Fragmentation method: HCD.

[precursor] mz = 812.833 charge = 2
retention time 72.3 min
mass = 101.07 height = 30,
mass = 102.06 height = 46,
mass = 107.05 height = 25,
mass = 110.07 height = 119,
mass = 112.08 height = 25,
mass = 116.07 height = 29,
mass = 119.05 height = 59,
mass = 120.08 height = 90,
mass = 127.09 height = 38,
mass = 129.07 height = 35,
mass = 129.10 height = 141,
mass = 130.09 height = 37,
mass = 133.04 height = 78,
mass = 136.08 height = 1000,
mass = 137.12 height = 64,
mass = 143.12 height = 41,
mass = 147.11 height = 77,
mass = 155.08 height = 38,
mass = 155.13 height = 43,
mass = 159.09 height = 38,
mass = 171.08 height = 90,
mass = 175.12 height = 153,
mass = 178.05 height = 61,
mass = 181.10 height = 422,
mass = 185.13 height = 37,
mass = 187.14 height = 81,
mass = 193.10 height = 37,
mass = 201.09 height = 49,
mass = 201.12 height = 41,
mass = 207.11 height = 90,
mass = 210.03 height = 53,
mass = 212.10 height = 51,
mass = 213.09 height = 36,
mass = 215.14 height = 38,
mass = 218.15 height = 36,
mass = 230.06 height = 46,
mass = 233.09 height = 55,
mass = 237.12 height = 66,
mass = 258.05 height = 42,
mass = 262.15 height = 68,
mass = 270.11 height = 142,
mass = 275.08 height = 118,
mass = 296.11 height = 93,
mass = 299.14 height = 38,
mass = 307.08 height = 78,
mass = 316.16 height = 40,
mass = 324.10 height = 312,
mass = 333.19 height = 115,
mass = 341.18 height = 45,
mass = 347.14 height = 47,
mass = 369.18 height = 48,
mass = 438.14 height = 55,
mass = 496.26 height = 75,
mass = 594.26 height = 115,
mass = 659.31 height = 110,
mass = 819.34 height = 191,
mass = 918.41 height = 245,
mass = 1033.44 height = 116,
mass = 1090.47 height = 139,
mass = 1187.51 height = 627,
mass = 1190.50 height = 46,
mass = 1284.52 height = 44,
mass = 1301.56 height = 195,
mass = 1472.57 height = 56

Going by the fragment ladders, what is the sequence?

The 2+ precursor ion, m/z 812.833, has neutral mass 1623.651 Da.

y ladder, starting at 19.018 for water plus a proton, read from the C-terminus:
y1 175.12: +156.10 = R
y2 262.15: +87.03 = S
y3 333.19: +71.04 = A
y5 659.31: +326.12 = tentatively Y + Y
y6 819.34: +160.03 = C(+57.02)
y7 918.41: +99.07 = V
y8 1033.44: +115.03 = D
y9 1090.47: +57.03 = G
y10 1187.51: +97.04 = P
y11 1301.56: +114.05 = N
Intact peptide (MH+) less the final y ion: 323.10 = perhaps C(+57.02) + Y (order unknown)

From the N-terminus, the b series, with one proton (1.007) as its origin:
b2 324.10: +323.09 = perhaps C(+57.02) + Y (order unknown)
b3 438.14: +114.04 = N

The steps fix (323.09 Da)NPGDVC[Carbamidomethyl](326.12 Da)ASR, where a mass stands for residues that they leave open.

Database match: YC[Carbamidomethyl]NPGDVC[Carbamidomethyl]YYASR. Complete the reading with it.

- YC[Carbamidomethyl]: calculated 323.094, observed 323.09
- YY: calculated 326.127, observed 326.12
Calculated mass 1623.645 Da; observed 1623.651 Da.

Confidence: 99%
Explained peaks:
136.08 → immonium Y
1187.51 → y10
324.10 → b2
918.41 → y7
1301.56 → y11
819.34 → y6
175.12 → y1
270.11 → int(PGD)
1090.47 → y9
275.08 → int(C[Carbamidomethyl]N)
1033.44 → y8
594.26 → y10 2+
333.19 → y3
659.31 → y5
296.11 → a2
133.04 → immonium C(cam)
262.15 → y2
438.14 → b3
212.10 → int(NP)
369.18 → int(PGDV)
1284.52 → y11-NH3
316.16 → y3-NH3
155.08 → int(PG)
127.09 → int(PG-CO)